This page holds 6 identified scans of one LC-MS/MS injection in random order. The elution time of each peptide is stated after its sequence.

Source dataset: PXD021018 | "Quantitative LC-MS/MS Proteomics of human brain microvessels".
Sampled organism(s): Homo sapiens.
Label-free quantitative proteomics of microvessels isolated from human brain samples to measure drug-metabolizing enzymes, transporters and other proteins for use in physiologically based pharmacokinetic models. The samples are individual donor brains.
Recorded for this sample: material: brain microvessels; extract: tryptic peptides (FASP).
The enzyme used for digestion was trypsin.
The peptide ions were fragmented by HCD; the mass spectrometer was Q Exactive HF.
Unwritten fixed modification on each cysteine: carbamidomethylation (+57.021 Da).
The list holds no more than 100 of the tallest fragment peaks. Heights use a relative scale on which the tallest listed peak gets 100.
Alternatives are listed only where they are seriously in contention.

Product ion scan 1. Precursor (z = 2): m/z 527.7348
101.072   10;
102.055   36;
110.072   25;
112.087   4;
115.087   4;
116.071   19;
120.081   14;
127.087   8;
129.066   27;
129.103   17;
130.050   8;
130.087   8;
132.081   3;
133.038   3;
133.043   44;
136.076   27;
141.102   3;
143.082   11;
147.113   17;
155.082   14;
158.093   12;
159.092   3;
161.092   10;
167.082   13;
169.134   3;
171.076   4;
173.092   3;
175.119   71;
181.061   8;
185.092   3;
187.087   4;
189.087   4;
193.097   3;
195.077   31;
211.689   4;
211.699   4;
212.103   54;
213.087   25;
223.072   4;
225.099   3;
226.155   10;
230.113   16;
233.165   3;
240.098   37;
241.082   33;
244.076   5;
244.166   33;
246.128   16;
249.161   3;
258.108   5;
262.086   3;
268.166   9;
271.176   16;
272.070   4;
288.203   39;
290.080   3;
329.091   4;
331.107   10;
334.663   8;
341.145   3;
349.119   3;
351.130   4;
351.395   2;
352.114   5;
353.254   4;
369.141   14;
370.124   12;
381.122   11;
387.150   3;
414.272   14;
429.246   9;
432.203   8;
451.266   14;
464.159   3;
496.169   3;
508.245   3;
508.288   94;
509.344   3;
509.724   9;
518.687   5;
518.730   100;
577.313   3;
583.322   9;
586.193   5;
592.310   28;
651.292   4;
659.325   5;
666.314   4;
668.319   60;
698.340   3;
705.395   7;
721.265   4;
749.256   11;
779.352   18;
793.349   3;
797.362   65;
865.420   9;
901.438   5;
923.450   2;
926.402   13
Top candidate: QEECGYLR, 0.99
Explained peaks:
* 101.072 = a1
* 102.055 = imm(E)
* 112.087 = imm(R-17)
* 133.043 = imm(C(cam))
* 136.076 = imm(Y)
* 158.093 = y1-17
* 175.119 = y1
* 230.113 = a2
* 240.098 = b2-18
* 241.082 = b2-17
* 258.108 = b2
* 262.086 = int EC-28
* 271.176 = y2-17
* 272.070 = int EC-18
* 288.203 = y2
* 290.080 = int EC
* 334.663 = y5^2+
* 369.141 = b3-18
* 370.124 = b3-17
* 381.122 = int CGY
* 387.150 = b3
* 451.266 = y3
* 508.288 = y4
* 518.730 = parent-18^2+
* 586.193 = b5-18
* 651.292 = y5-17
* 668.319 = y5
* 749.256 = b6-18
* 779.352 = y6-18
* 797.362 = y6
* 926.402 = y7
RT: 18.9 min

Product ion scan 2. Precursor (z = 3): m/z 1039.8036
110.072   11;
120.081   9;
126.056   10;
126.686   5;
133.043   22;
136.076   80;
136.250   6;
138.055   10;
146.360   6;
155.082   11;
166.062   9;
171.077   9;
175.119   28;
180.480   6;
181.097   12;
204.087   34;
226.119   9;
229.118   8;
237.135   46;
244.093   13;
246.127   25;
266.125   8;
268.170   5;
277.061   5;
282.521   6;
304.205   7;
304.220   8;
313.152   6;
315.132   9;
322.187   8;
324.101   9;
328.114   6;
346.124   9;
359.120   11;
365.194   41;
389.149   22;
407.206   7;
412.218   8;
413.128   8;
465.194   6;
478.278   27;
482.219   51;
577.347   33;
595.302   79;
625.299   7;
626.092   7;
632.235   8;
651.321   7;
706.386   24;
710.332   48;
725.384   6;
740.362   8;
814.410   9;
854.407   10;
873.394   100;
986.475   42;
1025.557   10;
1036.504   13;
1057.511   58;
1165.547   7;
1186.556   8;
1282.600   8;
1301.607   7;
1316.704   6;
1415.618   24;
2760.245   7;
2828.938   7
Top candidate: VHQLVENTDETYCIDNEALYDICFR, 0.99
Explained peaks:
* 110.072 = imm(H)
* 120.081 = imm(F)
* 133.043 = imm(C(cam))
* 136.076 = imm(Y)
* 175.119 = y1
* 229.118 = int VE
* 237.135 = b2
* 244.093 = int EN
* 266.125 = int HQ
* 315.132 = int NEA
* 322.187 = y2
* 324.101 = int YC
* 328.114 = int TDE-18
* 346.124 = int TDE
* 359.120 = int DNE
* 365.194 = b3
* 389.149 = int CID
* 465.194 = y3-17
* 478.278 = b4
* 482.219 = y3
* 577.347 = b5
* 595.302 = y4
* 706.386 = b6
* 710.332 = y5
* 873.394 = y6
* 986.475 = y7
* 1036.504 = b9
* 1057.511 = y8
* 1165.547 = b10
* 1186.556 = y9
* 1282.600 = y10-18
* 1415.618 = y11
RT: 150.6 min

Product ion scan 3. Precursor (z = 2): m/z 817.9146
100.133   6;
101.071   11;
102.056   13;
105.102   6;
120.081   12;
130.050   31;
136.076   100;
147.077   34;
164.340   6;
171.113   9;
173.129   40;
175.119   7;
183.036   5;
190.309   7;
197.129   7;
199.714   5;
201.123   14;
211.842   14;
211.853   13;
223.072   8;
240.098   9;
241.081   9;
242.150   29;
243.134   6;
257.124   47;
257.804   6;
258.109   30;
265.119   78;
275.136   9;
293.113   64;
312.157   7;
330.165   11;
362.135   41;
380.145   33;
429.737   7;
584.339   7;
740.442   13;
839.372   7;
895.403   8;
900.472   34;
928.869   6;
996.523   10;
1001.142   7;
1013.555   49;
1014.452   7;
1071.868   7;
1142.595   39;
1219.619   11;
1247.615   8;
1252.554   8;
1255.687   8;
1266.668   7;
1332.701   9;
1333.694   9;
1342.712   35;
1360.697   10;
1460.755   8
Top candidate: YESLELCRPVLQQ, 0.99
Explained peaks:
* 101.071 = imm(Q)
* 102.056 = imm(E)
* 130.050 = y1-17
* 136.076 = imm(Y)
* 147.077 = y1
* 173.129 = int SL-28
* 197.129 = int PV
* 201.123 = int SL
* 242.150 = int LQ
* 243.134 = int LE
* 257.124 = y2-18
* 258.109 = y2-17
* 265.119 = a2
* 275.136 = y2
* 293.113 = b2
* 312.157 = int ESL-18
* 330.165 = int ESL
* 362.135 = b3-18
* 380.145 = b3
* 584.339 = y5
* 740.442 = y6
* 900.472 = y7
* 996.523 = y8-17
* 1013.555 = y8
* 1142.595 = y9
* 1219.619 = a10
* 1247.615 = b10
* 1255.687 = y10
* 1332.701 = a11
* 1333.694 = a11 isotope
* 1342.712 = y11
* 1360.697 = b11
RT: 94.8 min

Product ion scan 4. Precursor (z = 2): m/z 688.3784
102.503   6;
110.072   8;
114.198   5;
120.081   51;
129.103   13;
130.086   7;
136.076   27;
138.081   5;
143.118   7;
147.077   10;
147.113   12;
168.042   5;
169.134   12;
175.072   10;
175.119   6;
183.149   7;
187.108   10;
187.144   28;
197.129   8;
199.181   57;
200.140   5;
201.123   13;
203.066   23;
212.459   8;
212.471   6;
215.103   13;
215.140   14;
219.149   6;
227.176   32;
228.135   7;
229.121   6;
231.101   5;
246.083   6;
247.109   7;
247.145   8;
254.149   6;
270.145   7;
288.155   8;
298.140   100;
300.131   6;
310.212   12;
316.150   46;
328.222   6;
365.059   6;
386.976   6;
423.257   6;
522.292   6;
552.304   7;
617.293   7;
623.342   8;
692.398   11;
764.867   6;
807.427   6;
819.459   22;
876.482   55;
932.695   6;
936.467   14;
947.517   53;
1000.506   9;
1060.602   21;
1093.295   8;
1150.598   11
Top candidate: DSLLAGPVAEYLK, 0.99
Explained peaks:
* 129.103 = y1-18
* 130.086 = y1-17
* 136.076 = imm(Y)
* 147.113 = y1
* 169.134 = int PV-28
* 175.072 = a2
* 197.129 = int PV
* 199.181 = int LL-28
* 201.123 = int SL
* 203.066 = b2
* 227.176 = int LL
* 254.149 = int GPV
* 288.155 = a3
* 298.140 = b3-18
* 316.150 = b3
* 423.257 = y3
* 522.292 = y10-17^2+
* 552.304 = y4
* 623.342 = y5
* 819.459 = y7
* 876.482 = y8
* 947.517 = y9
* 1060.602 = y10
RT: 149.2 min

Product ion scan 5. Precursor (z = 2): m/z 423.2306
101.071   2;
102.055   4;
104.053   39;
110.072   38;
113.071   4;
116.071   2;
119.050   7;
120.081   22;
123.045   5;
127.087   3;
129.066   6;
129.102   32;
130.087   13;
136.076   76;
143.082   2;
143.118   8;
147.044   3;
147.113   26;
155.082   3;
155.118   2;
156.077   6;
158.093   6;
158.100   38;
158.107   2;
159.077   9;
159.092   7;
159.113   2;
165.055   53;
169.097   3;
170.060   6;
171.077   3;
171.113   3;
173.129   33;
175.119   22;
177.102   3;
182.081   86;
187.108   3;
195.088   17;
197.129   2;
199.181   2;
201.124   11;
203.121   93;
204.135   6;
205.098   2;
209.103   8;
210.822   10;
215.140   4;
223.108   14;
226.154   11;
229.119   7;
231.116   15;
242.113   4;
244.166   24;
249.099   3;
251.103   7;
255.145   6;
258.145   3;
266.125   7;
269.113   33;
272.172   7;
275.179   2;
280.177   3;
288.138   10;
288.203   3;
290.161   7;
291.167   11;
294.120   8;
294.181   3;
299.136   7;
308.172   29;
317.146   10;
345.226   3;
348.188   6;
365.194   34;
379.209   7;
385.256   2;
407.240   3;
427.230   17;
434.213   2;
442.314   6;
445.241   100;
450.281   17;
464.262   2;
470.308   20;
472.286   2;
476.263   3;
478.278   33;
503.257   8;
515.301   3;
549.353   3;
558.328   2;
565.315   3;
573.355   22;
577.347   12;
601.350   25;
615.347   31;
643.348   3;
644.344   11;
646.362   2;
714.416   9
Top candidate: MVGLPGSGK, 0.99
Explained peaks:
* 104.053 = imm(M)
* 129.102 = y1-18
* 130.087 = y1-17
* 147.113 = y1
* 187.108 = y2-17
* 203.121 = a2
* 204.135 = y2
* 231.116 = b2
* 242.113 = int PGS
* 288.138 = b3
* 291.167 = y3
* 299.136 = int PGSG
* 348.188 = y4
* 427.230 = y5-18
* 445.241 = y5
* 558.328 = y6
* 615.347 = y7
* 714.416 = y8
RT: 26.5 min

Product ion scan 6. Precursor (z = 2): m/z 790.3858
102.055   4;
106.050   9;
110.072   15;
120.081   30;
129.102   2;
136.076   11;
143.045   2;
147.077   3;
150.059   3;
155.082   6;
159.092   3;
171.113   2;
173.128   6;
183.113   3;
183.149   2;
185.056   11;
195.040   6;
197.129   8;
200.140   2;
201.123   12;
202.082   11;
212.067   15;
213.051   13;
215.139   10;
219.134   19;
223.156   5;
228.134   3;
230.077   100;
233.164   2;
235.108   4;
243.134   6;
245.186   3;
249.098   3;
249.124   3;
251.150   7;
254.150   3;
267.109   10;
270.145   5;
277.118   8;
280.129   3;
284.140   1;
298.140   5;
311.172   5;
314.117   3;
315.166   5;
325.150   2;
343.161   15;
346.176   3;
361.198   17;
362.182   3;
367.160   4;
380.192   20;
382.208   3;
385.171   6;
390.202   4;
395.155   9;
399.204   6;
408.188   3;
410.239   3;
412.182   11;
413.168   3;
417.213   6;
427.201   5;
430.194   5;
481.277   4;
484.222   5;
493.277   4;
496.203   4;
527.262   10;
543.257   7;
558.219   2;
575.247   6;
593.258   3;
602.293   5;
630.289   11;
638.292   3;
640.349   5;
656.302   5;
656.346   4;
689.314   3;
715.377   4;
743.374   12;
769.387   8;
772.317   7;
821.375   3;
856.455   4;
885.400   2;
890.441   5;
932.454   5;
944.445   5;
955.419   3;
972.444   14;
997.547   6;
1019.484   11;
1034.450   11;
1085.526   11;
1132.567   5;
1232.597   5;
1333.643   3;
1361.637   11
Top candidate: DNLSYIEHIFEIS, 0.99
Explained peaks:
* 102.055 = imm(E)
* 106.050 = y1
* 110.072 = imm(H)
* 120.081 = imm(F)
* 136.076 = imm(Y)
* 200.140 = int NL-28
* 201.123 = y2-18
* 202.082 = a2
* 212.067 = b2-18
* 213.051 = b2-17
* 215.139 = int IE-28
* 219.134 = y2
* 223.156 = int HI-28
* 228.134 = int NL
* 230.077 = b2
* 243.134 = int IE
* 249.098 = int EH-18
* 249.124 = int FE-28
* 251.150 = int HI
* 267.109 = int EH
* 277.118 = int FE
* 315.166 = a3
* 325.150 = b3-18
* 343.161 = b3
* 362.182 = int IEH-18
* 380.192 = int IEH
* 390.202 = int IFE
* 412.182 = b4-18
* 413.168 = b4-17
* 430.194 = b4
* 493.277 = int IEHI
* 527.262 = int EHIF
* 543.257 = int YIEH
* 575.247 = b5-18
* 593.258 = b5
* 689.314 = b6-17
* 944.445 = a8
* 955.419 = b8-17
* 972.444 = b8
* 1085.526 = b9
* 1132.567 = y9-18
* 1232.597 = b10
* 1333.643 = a11
* 1361.637 = b11
RT: 171.7 min